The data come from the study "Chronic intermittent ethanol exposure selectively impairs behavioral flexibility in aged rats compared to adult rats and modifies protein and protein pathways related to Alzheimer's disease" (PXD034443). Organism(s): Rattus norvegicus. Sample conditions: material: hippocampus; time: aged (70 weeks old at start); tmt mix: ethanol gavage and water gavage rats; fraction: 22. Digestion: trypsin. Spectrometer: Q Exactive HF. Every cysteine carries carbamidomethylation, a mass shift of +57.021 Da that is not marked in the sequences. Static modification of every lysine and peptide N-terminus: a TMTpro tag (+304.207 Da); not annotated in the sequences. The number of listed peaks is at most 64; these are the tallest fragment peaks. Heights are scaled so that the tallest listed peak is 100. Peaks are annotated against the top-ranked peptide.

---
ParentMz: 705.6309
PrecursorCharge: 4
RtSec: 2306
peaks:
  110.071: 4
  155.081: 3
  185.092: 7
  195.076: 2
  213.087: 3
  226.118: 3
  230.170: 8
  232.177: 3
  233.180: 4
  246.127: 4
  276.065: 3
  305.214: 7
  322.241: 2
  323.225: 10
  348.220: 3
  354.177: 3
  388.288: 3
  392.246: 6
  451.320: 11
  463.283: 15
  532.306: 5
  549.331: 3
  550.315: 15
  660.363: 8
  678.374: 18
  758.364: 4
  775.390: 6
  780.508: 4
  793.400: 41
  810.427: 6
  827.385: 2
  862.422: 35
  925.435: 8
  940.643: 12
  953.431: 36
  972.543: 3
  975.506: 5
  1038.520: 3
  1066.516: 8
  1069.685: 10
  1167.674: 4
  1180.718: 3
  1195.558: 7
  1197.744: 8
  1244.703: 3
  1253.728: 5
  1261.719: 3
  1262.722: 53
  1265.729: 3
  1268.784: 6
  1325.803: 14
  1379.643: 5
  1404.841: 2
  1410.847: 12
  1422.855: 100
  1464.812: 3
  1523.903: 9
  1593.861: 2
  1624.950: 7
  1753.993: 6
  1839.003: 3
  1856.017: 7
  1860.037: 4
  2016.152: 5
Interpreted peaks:
  451.320 y1 +K
  940.643 y3 +GK
  1069.685 y4 +E
  1197.744 y5 +Q
  1268.784 y6 +A
  1325.803 y7 +G
  1422.855 y8 +P
  1523.903 y9 +T
  1624.950 y10 +T
  1753.993 y11 +E
  392.246 b1 +S
  463.283 b2 +A
  550.315 b3 +S
  678.374 b4 +Q
  793.400 b5 +D
  953.431 b6 +C
  1066.516 b7 +I
  1195.558 b8 +E
  1180.718 y5-NH3
  1404.841 y8-H2O
  532.306 b3-H2O
  660.363 b4-H2O
  775.390 b5-H2O
  1379.643 b10-H2O
  925.435 a6
  1038.520 a7
  155.081 internal PG
  226.118 internal PGA
  276.065 internal DC
  354.177 internal PGAQ
  305.214 whole tag
Best match: SASQDCIETTPGAQEGKK
Chance of being right: 0.99
PTMs: only the fixed ones | Theoretical neutral mass: 2818.4953 Da | Precursor mass error: -0.3 ppm | Cleavages seen: 16 of 17 | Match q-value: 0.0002 | Neutral mass: 2818.494 Da | Order not fixed by the main ion series: G16-K17